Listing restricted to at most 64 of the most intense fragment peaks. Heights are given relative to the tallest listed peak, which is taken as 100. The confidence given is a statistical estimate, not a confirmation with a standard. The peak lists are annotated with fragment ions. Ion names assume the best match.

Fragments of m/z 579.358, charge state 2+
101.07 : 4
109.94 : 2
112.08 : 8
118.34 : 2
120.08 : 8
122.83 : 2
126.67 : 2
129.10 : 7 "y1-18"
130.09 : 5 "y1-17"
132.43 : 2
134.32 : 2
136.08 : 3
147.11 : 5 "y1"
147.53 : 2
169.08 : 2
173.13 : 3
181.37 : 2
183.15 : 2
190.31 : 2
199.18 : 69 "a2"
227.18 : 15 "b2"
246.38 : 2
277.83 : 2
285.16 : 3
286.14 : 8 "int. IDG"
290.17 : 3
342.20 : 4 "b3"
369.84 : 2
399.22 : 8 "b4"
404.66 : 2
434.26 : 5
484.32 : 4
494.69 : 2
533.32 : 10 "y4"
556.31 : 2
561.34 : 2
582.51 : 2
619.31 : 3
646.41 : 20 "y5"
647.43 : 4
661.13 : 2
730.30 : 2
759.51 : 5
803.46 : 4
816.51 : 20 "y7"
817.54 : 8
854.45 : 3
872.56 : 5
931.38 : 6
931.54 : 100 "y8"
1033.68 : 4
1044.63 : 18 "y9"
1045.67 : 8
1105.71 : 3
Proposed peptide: IIDGLLVMRK
Estimated confidence: 99%
Alternatives: -
Mods: none
Protein: Peptidyl-prolyl cis-trans isomerase H (PPIH, O43447)
Protein positions: 144-153
Protein's organism: Homo sapiens
Neutral mass: 1156.701 Da

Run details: organism=Homo sapiens. The enzyme used for digestion was trypsin. The method of fragmentation was HCD.